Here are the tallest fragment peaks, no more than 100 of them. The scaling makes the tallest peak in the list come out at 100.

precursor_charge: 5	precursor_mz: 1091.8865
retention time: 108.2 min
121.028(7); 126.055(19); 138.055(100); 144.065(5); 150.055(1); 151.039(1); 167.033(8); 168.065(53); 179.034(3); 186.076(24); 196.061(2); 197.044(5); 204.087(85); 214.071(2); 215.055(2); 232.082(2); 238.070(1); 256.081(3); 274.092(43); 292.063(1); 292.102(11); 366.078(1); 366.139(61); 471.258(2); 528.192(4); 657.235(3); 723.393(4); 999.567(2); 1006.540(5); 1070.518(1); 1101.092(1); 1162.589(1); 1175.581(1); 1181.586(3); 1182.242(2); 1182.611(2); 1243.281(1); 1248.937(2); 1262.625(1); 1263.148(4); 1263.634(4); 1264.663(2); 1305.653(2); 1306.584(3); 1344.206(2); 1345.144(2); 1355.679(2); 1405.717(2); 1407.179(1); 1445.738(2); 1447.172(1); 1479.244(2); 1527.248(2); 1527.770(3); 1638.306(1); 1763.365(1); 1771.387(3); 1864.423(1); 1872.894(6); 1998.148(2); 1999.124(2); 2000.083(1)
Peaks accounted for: none made
Sequence: unidentified

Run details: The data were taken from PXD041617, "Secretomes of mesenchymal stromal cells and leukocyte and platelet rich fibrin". The sample originates from Homo sapiens. Recorded for this sample: material: L-PRF conditioned medium; extract: conditioned medium, 3 kDa ultrafiltration. Protein cleavage by trypsin. Acquired on LTQ Orbitrap Elite with HCD.